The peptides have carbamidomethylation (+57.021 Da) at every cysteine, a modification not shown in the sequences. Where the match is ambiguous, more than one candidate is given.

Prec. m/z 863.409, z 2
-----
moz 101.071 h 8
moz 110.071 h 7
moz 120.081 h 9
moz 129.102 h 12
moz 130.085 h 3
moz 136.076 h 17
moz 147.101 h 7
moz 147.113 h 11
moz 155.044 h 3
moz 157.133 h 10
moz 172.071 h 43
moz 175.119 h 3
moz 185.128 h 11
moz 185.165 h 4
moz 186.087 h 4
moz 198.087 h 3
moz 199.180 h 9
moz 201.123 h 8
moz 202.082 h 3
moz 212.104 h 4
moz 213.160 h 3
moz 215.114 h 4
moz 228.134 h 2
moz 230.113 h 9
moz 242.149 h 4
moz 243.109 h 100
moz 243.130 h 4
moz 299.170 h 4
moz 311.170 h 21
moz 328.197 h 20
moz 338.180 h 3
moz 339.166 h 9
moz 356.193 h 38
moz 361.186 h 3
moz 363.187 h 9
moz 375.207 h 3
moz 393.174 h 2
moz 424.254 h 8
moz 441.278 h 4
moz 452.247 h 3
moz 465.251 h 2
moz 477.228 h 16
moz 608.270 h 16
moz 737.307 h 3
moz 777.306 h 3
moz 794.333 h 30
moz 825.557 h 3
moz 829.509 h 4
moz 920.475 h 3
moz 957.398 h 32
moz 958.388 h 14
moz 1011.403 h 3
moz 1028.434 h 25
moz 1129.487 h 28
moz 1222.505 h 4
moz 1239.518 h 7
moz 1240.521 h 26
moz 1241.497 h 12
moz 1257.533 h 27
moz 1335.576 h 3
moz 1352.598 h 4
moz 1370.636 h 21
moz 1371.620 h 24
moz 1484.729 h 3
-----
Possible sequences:
#1 GNALIQTAYGEMNSEK, 99%
Modified residues: none; Molecular formula: C72H116N20O27S; Matched intensity: 74%; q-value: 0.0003; Protein's organism: Bacillus amyloliquefaciens; Observed mass: 1724.803 Da; Stretches of unproven order: G1-N2, S14-E15
Assigned peaks: 101.071 immonium Q; 129.102 y1-H2O; 130.085 y1-NH3; 136.076 immonium Y; 147.113 y1; 155.044 b2-NH3; 157.133 int. AL-CO; 172.071 b2; 185.128 int. AL; 186.087 int. NA; 202.082 int. NS; 212.104 int. QT-H2O; 215.114 a3; 230.113 int. QT; 242.149 int. IQ; 243.109 b3; 299.170 int. NAL; 328.197 a4; 338.180 b4-H2O; 339.166 b4-NH3; 356.193 b4; 363.187 y3; 393.174 int. TAYG; 452.247 b5-NH3; 477.228 y4; 608.270 y5; 737.307 y6; 777.306 y7-NH3; 794.333 y7; 957.398 y8; 1011.403 y9-NH3; 1028.434 y9; 1129.487 y10; 1239.518 y11-H2O; 1240.521 y11-NH3; 1257.533 y11

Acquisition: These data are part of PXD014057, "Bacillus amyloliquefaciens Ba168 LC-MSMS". organism=Bacillus amyloliquefaciens. Shotgun proteomic profiling of the secreted proteins of the biocontrol strain Bacillus amyloliquefaciens Ba168 to identify antimicrobial proteins active against apple blue mold (Penicillium expansum). A single culture supernatant protein sample was analysed; no comparative groups. Sample details: strain: Ba168 (CGMCC 6462); material: culture supernatant proteins; medium: inorganic nitrogen medium (glucose, ammonium sulfate); time: 72 h; extract: ammonium sulfate precipitate, tryptic digest. Proteins were subjected to digestion with trypsin. What were the spectra measured on? Q Exactive.